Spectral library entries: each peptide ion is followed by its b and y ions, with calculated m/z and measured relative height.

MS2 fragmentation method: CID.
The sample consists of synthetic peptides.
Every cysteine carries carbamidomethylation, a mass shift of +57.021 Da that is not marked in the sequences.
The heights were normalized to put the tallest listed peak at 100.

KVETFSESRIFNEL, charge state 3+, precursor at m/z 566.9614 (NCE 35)
mz 179.110 intens 1 b3²⁺ | mz 228.171 intens 1 b2 | mz 261.145 intens 2 y2
mz 303.168 intens 1 b5²⁺ | mz 346.684 intens 1 b6²⁺ | mz 357.213 intens 3 b3
mz 375.187 intens 8 y3 | mz 396.224 intens 1 y6²⁺ | mz 411.206 intens 1 b7²⁺
mz 458.261 intens 1 b4 | mz 504.261 intens 3 y8²⁺ | mz 522.256 intens 6 y4
mz 532.772 intens 12 b9²⁺ | mz 547.777 intens 15 y9²⁺ | mz 589.314 intens 27 b10²⁺
mz 605.329 intens 7 b5 | mz 621.312 intens 1 y10²⁺ | mz 635.340 intens 3 y5
mz 662.848 intens 54 b11²⁺ | mz 719.870 intens 14 b12²⁺ | mz 736.357 intens 4 y12²⁺
mz 784.391 intens 100 b13²⁺ | mz 791.441 intens 2 y6 | mz 821.404 intens 2 b7
mz 878.473 intens 1 y7 | mz 908.436 intens 1 b8 | mz 1007.516 intens 1 y8
mz 1064.537 intens 1 b9 | mz 1094.548 intens 1 y9 | mz 1241.616 intens 1 y10

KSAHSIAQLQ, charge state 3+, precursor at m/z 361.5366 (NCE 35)
mz 147.076 intens 26 y1 | mz 212.619 intens 1 b4²⁺ | mz 216.134 intens 1 b2
mz 256.135 intens 1 b5²⁺ | mz 260.160 intens 5 y2 | mz 312.677 intens 15 b6²⁺
mz 348.195 intens 7 b7²⁺ | mz 388.219 intens 1 y3 | mz 412.225 intens 49 b8²⁺
mz 424.230 intens 3 b4 | mz 459.256 intens 2 y4 | mz 468.767 intens 100 b9²⁺
mz 477.754 intens 12 y9²⁺ | mz 511.262 intens 1 b5 | mz 572.340 intens 1 y5
mz 624.346 intens 1 b6 | mz 695.383 intens 1 b7 | mz 796.431 intens 1 y7
mz 823.442 intens 1 b8

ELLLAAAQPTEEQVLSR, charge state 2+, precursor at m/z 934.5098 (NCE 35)
mz 262.151 intens 1 y2 | mz 356.218 intens 1 b3 | mz 375.235 intens 3 y3
mz 469.302 intens 2 b4 | mz 474.303 intens 2 y4 | mz 481.251 intens 1 y8²⁺
mz 540.339 intens 6 b5 | mz 593.807 intens 8 y10²⁺ | mz 602.362 intens 2 y5
mz 611.376 intens 12 b6 | mz 682.413 intens 23 b7 | mz 700.362 intens 2 y13²⁺
mz 731.405 intens 3 y6 | mz 756.904 intens 4 y14²⁺ | mz 810.472 intens 39 b8
mz 813.446 intens 3 y15²⁺ | mz 860.447 intens 1 y7 | mz 869.989 intens 1 y16²⁺
mz 907.525 intens 1 b9 | mz 961.495 intens 2 y8 | mz 1008.572 intens 1 b10
mz 1058.548 intens 100 y9 | mz 1137.615 intens 1 b11 | mz 1186.606 intens 29 y10
mz 1257.643 intens 19 y11 | mz 1266.658 intens 1 b12 | mz 1328.680 intens 13 y12
mz 1394.716 intens 2 b13 | mz 1399.718 intens 7 y13 | mz 1493.785 intens 5 b14
mz 1512.802 intens 1 y14 | mz 1606.869 intens 3 b15 | mz 1625.886 intens 1 y15
mz 1693.901 intens 1 b16

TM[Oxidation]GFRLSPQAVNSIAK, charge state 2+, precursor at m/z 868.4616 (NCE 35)
mz 249.090 intens 1 b2 | mz 331.234 intens 23 y3 | mz 418.266 intens 21 y4
mz 453.180 intens 9 b4 | mz 453.729 intens 9 b8²⁺ | mz 464.267 intens 2 y9²⁺
mz 517.758 intens 6 b9²⁺ | mz 532.309 intens 57 y5 | mz 553.277 intens 52 b10²⁺
mz 564.325 intens 2 y11²⁺ | mz 602.811 intens 46 b11²⁺ | mz 609.281 intens 19 b5
mz 631.377 intens 36 y6 | mz 642.375 intens 10 y12²⁺ | mz 659.832 intens 27 b12²⁺
mz 702.414 intens 41 y7 | mz 703.348 intens 62 b13²⁺ | mz 715.909 intens 6 y13²⁺
mz 722.365 intens 50 b6 | mz 744.420 intens 37 y14²⁺ | mz 759.890 intens 27 b14²⁺
mz 795.409 intens 72 b15²⁺ | mz 809.397 intens 69 b7 | mz 817.938 intens 19 y15²⁺
mz 830.473 intens 30 y8 | mz 906.450 intens 5 b8 | mz 927.526 intens 78 y9
mz 1014.558 intens 33 y10 | mz 1034.509 intens 35 b9 | mz 1105.546 intens 51 b10
mz 1127.642 intens 25 y11 | mz 1204.614 intens 100 b11 | mz 1318.657 intens 32 b12
mz 1405.689 intens 19 b13 | mz 1430.811 intens 2 y13 | mz 1487.833 intens 5 y14
mz 1518.773 intens 76 b14 | mz 1589.810 intens 29 b15

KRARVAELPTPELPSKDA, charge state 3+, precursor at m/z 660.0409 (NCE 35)
mz 205.082 intens 1 y2 | mz 256.674 intens 1 b4²⁺ | mz 259.134 intens 1 y5²⁺
mz 285.203 intens 1 b2 | mz 306.209 intens 1 b5²⁺ | mz 333.177 intens 3 y3
mz 341.727 intens 1 b6²⁺ | mz 356.240 intens 1 b3 | mz 380.198 intens 1 y7²⁺
mz 406.248 intens 5 b7²⁺ | mz 420.209 intens 1 y4 | mz 462.791 intens 4 b8²⁺
mz 479.248 intens 1 y9²⁺ | mz 511.317 intens 2 b9²⁺ | mz 512.342 intens 1 b4
mz 517.262 intens 13 y5 | mz 561.841 intens 5 b10²⁺ | mz 584.316 intens 1 y11²⁺
mz 610.367 intens 2 b11²⁺ | mz 611.410 intens 2 b5 | mz 630.346 intens 100 y6
mz 648.838 intens 2 y12²⁺ | mz 674.888 intens 52 b12²⁺ | mz 682.447 intens 1 b6
mz 684.356 intens 1 y13²⁺ | mz 731.430 intens 96 b13²⁺ | mz 733.891 intens 1 y14²⁺
mz 759.388 intens 2 y7 | mz 811.490 intens 1 b7 | mz 823.473 intens 11 b15²⁺
mz 847.460 intens 2 y16²⁺ | mz 856.441 intens 3 y8 | mz 887.520 intens 11 b16²⁺
mz 924.574 intens 2 b8 | mz 925.510 intens 3 y17²⁺ | mz 945.034 intens 1 b17²⁺
mz 957.489 intens 1 y9 | mz 1021.627 intens 1 b9 | mz 1054.542 intens 1 y10
mz 1122.674 intens 1 b10 | mz 1167.626 intens 1 y11 | mz 1219.727 intens 1 b11
mz 1296.668 intens 1 y12 | mz 1348.770 intens 1 b12 | mz 1367.705 intens 1 y13
mz 1461.854 intens 1 b13 | mz 1466.774 intens 1 y14 | mz 1645.938 intens 1 b15

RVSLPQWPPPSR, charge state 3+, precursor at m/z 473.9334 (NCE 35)
mz 172.108 intens 1 b3²⁺ | mz 175.119 intens 4 y1 | mz 180.106 intens 1 y3²⁺
mz 228.632 intens 4 y4²⁺ | mz 228.650 intens 4 b4²⁺ | mz 256.177 intens 1 b2
mz 262.151 intens 1 y2 | mz 277.158 intens 67 y5²⁺ | mz 277.176 intens 67 b5²⁺
mz 341.206 intens 7 b6²⁺ | mz 343.209 intens 5 b3 | mz 359.204 intens 5 y3
mz 370.198 intens 15 y6²⁺ | mz 434.227 intens 100 y7²⁺ | mz 434.245 intens 100 b7²⁺
mz 456.257 intens 32 y4 | mz 456.293 intens 32 b4 | mz 482.754 intens 11 y8²⁺
mz 482.772 intens 11 b8²⁺ | mz 531.298 intens 1 b9²⁺ | mz 539.296 intens 1 y9²⁺
mz 553.309 intens 75 y5 | mz 553.346 intens 75 b5 | mz 579.825 intens 5 b10²⁺
mz 623.341 intens 1 b11²⁺ | mz 632.346 intens 1 y11²⁺ | mz 681.404 intens 30 b6
mz 739.389 intens 6 y6 | mz 867.447 intens 22 y7 | mz 867.484 intens 22 b7
mz 964.500 intens 1 y8 | mz 964.536 intens 1 b8 | mz 1061.589 intens 1 b9

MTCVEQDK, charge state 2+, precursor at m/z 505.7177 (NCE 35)
mz 147.113 intens 3 y1 | mz 233.095 intens 25 b2 | mz 260.124 intens 2 y4²⁺
mz 262.140 intens 11 y2 | mz 389.674 intens 38 y6²⁺ | mz 393.126 intens 10 b3
mz 440.197 intens 25 y7²⁺ | mz 492.194 intens 16 b4 | mz 519.241 intens 27 y4
mz 618.309 intens 31 y5 | mz 621.237 intens 7 b5 | mz 749.296 intens 6 b6
mz 778.340 intens 100 y6 | mz 864.323 intens 10 b7 | mz 879.388 intens 32 y7

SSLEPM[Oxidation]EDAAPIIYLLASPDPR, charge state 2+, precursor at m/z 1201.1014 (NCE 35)
mz 387.199 intens 1 y3 | mz 417.198 intens 1 b4 | mz 484.251 intens 5 y4
mz 514.251 intens 1 b5 | mz 571.283 intens 18 y5 | mz 629.364 intens 1 y11²⁺
mz 642.321 intens 13 y6 | mz 661.286 intens 1 b6 | mz 713.409 intens 1 y13²⁺
mz 748.927 intens 1 y14²⁺ | mz 755.405 intens 12 y7 | mz 790.329 intens 2 b7
mz 806.441 intens 1 y15²⁺ | mz 868.489 intens 10 y8 | mz 905.356 intens 3 b8
mz 944.480 intens 1 y17²⁺ | mz 976.393 intens 5 b9 | mz 993.006 intens 60 y18²⁺
mz 1031.552 intens 25 y9 | mz 1047.430 intens 22 b10 | mz 1057.527 intens 4 y19²⁺
mz 1114.069 intens 3 y20²⁺ | mz 1144.483 intens 12 b11 | mz 1144.636 intens 12 y10
mz 1157.585 intens 2 y21²⁺ | mz 1257.567 intens 5 b12 | mz 1257.720 intens 5 y11
mz 1354.773 intens 100 y12 | mz 1370.651 intens 7 b13 | mz 1425.810 intens 26 y13
mz 1496.847 intens 13 y14 | mz 1533.714 intens 3 b14 | mz 1611.874 intens 10 y15
mz 1646.798 intens 5 b15 | mz 1740.917 intens 5 y16 | mz 1759.882 intens 6 b16
mz 1830.919 intens 9 b17 | mz 1887.952 intens 1 y17 | mz 1917.951 intens 4 b18
mz 1985.005 intens 6 y18

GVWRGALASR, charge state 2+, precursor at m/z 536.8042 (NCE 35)
mz 157.097 intens 2 b2 | mz 175.119 intens 24 y1 | mz 259.158 intens 1 y5²⁺
mz 262.151 intens 8 y2 | mz 314.172 intens 1 b6²⁺ | mz 333.188 intens 12 y3
mz 343.176 intens 5 b3 | mz 365.720 intens 6 y7²⁺ | mz 370.714 intens 2 b7²⁺
mz 406.232 intens 1 b8²⁺ | mz 446.272 intens 14 y4 | mz 449.748 intens 1 b9²⁺
mz 458.759 intens 13 y8²⁺ | mz 499.278 intens 28 b4 | mz 508.293 intens 4 y9²⁺
mz 517.309 intens 11 y5 | mz 556.299 intens 7 b5 | mz 574.331 intens 100 y6
mz 627.336 intens 10 b6 | mz 730.432 intens 1 y7 | mz 740.420 intens 56 b7
mz 811.457 intens 47 b8 | mz 898.489 intens 37 b9 | mz 916.511 intens 17 y8
mz 1015.580 intens 1 y9